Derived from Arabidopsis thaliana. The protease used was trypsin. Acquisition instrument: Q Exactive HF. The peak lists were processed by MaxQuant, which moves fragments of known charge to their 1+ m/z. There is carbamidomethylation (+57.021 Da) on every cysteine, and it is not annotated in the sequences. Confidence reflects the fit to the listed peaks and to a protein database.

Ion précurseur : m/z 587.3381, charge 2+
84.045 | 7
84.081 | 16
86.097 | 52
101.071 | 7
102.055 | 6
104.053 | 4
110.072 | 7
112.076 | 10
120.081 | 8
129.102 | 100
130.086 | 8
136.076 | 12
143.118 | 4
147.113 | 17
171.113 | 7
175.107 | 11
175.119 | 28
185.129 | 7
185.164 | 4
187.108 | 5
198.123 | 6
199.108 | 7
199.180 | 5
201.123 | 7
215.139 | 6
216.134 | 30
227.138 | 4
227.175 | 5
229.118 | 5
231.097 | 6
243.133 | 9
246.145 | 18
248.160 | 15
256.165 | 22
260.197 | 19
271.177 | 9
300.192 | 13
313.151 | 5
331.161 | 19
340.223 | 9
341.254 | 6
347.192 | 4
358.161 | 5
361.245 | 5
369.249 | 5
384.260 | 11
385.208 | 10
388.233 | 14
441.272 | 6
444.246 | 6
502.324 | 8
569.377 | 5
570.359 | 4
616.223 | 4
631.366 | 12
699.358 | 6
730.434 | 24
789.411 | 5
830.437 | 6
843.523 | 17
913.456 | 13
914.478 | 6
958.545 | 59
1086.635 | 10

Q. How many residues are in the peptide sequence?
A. Residues: 10.

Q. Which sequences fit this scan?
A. {"SKDIVELELK": 0.99}

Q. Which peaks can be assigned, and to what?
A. y1 at 147.113, y2 at 260.197, y4 at 502.324, y5 at 631.366, y6 at 730.434, y7 at 843.523, y8 at 958.545, y9 at 1086.635, b2 at 216.134, b3 at 331.161, b4 at 444.246, b8 at 914.478, y1-H2O at 129.102, y1-NH3 at 130.086, b2-H2O at 198.123, b2-NH3 at 199.108, b3-H2O at 313.151, immonium E-H2O at 84.045, immonium K-NH3 at 84.081, immonium L/I at 86.097, immonium E at 102.055

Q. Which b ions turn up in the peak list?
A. b2, b3, b4 and b8.